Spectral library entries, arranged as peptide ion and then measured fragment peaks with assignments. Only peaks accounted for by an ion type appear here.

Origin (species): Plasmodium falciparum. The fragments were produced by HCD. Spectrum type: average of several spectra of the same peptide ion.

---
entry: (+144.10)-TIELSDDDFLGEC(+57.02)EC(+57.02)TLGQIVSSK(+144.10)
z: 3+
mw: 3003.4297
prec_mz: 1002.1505
msms:
  - [133.043, 7, "immonium C(cam)"]
  - [145.108, 4, "whole tag"]
  - [169.060, 5, "internal-GE-H2O"]
  - [173.128, 5, "internal-LS-CO"]
  - [186.087, 5, "internal-GQ"]
  - [187.071, 5, "internal-GE"]
  - [201.123, 4, "internal-LS"]
  - [244.074, 4, "internal-C(+57.02)T-H2O"]
  - [246.157, 5, "b1"]
  - [262.085, 4, "internal-C(+57.02)T"]
  - [272.070, 7, "internal-EC(+57.02)-H2O"]
  - [290.081, 16, "internal-EC(+57.02)"]
  - [291.214, 36, "y1"]
  - [347.102, 4, "internal-GEC(+57.02)"]
  - [378.246, 37, "y2"]
  - [447.269, 4, "y3-H2O"]
  - [465.279, 100, "y3"]
  - [488.283, 44, "b3"]
  - [564.347, 87, "y4"]
  - [573.373, 5, "a4"]
  - [601.368, 32, "b4"]
  - [670.389, 7, "b5-H2O"]
  - [677.432, 37, "y5"]
  - [688.400, 11, "b5"]
  - [788.463, 5, "y6-NH3"]
  - [803.427, 11, "b6"]
  - [805.495, 9, "y6"]
  - [806.487, 4, "y6 isotope"]
  - [845.487, 5, "y7-NH3"]
  - [862.511, 71, "y7"]
  - [918.460, 9, "b7"]
  - [975.596, 12, "y8"]
  - [1033.481, 25, "b8"]
  - [1076.643, 4, "y9"]
  - [1180.555, 6, "b9"]
ID confidence: near certain

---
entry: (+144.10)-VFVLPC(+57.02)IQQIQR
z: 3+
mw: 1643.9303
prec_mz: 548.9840
msms:
  - [133.043, 4, "immonium C(cam)"]
  - [145.107, 15, "whole tag"]
  - [158.092, 4, "y1-NH3"]
  - [175.118, 28, "y1"]
  - [214.154, 3, "internal-IQ-CO"]
  - [216.181, 6, "a1"]
  - [230.095, 16, "internal-PC(+57.02)-CO"]
  - [242.149, 9, "internal-IQ"]
  - [244.177, 17, "b1"]
  - [257.124, 6, "internal-QQ"]
  - [258.090, 17, "internal-PC(+57.02)"]
  - [286.150, 13, "y2-NH3"]
  - [303.177, 14, "y2"]
  - [370.207, 7, "internal-IQQ"]
  - [371.173, 4, "internal-LPC(+57.02)"]
  - [391.245, 45, "b2"]
  - [399.234, 3, "y3-NH3"]
  - [416.261, 16, "y3"]
  - [462.319, 24, "a3"]
  - [490.314, 100, "b3"]
  - [526.308, 4, "y4-H2O"]
  - [527.291, 6, "y4-NH3"]
  - [544.319, 22, "y4"]
  - [575.402, 6, "a4"]
  - [603.398, 46, "b4"]
  - [655.351, 15, "y5-NH3"]
  - [672.378, 34, "y5"]
  - [785.461, 17, "y6"]
  - [945.490, 8, "y7"]
  - [1042.543, 5, "y8"]
ID confidence: near certain

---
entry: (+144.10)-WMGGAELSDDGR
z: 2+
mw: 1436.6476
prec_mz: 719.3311
msms:
  - [145.108, 83, "whole tag"]
  - [158.092, 39, "y1-NH3"]
  - [175.119, 47, "y1"]
  - [215.113, 24, "y2-NH3"]
  - [232.140, 100, "y2"]
  - [331.188, 25, "b1"]
  - [347.168, 55, "y3"]
  - [519.249, 20, "b3"]
  - [576.272, 21, "b4"]
  - [662.310, 46, "y6"]
  - [776.349, 32, "b6"]
  - [919.405, 23, "y9"]
  - [1107.471, 37, "y11"]
ID confidence: near certain

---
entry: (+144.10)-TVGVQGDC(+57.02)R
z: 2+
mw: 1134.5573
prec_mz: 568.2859
msms:
  - [145.108, 2, "whole tag"]
  - [158.092, 2, "y1-NH3"]
  - [175.118, 3, "y1"]
  - [218.160, 7, "a1"]
  - [246.156, 4, "b1"]
  - [317.138, 3, "y2-H2O"]
  - [335.149, 100, "y2"]
  - [345.223, 3, "b2"]
  - [402.247, 11, "b3"]
  - [473.319, 10, "a4"]
  - [490.171, 2, "y4-NH3"]
  - [501.315, 15, "b4"]
  - [507.199, 9, "y4"]
  - [559.278, 10, "precursor-H2O 2+"]
  - [617.242, 3, "y5-H2O"]
  - [618.227, 5, "y5-NH3"]
  - [629.375, 9, "b5"]
  - [635.257, 14, "y5"]
  - [686.398, 2, "b6"]
  - [734.327, 7, "y6"]
  - [791.346, 26, "y7"]
  - [801.422, 29, "b7"]
  - [890.414, 22, "y8"]
ID confidence: near certain